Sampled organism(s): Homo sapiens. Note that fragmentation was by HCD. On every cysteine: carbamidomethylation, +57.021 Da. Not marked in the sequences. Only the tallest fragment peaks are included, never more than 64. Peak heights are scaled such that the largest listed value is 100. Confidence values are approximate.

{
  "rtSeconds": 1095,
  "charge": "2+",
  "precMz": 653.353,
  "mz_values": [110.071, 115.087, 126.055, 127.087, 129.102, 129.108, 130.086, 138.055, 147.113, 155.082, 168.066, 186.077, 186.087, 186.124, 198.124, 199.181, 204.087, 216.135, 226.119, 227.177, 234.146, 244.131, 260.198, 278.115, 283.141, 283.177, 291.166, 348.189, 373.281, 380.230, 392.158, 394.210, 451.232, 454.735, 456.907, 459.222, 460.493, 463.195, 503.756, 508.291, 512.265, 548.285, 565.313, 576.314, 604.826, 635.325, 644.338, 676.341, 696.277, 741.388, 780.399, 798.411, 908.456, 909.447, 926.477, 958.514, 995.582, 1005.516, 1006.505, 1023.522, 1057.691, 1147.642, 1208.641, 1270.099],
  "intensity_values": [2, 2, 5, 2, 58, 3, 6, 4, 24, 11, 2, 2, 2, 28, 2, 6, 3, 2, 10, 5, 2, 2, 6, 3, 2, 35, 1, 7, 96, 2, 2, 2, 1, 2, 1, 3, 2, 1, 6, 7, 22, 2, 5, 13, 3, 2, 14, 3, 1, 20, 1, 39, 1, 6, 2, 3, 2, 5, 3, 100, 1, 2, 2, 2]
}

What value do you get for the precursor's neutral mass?
In daltons, 1304.691, from (m/z − 1.00728) × 2.

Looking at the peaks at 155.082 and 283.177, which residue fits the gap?
Subtraction gives 128.095, which matches the residue mass of lysine (K) (128.095).

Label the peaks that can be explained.
147.113 y1, 234.146 y2, 291.166 y3, 348.189 y4, 644.338 y7, 741.388 y8, 798.411 y9, 926.477 y10, 1023.522 y11, 512.265 y11^2, 576.314 y12^2, 1208.641 y13, 604.826 y13^2, 155.082 b2, 283.177 b3, 380.230 b4, 508.291 b5, 565.313 b6, 958.514 b10, 129.102 y1-18, 130.086 y1-17, 216.135 y2-18, 459.222 y5-17, 780.399 y9-18, 908.456 y10-18, 909.447 y10-17, 454.735 y10-18^2, 1005.516 y11-18, 1006.505 y11-17, 503.756 y11-17^2, 548.285 b6-17, 127.087 a2, 186.087 int QG, 186.124 int GK, 198.124 int PQ-28, 226.119 int PQ, 283.141 int PQG, 394.210 int PPAQ, 451.232 int PPAQG

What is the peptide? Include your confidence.
PGKPQGPPAQGGSK
Confidence in the match: 99%
Alternative assignments: none

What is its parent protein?
Basic salivary proline-rich protein 1 (PRB1, P04280), residues 318 to 331.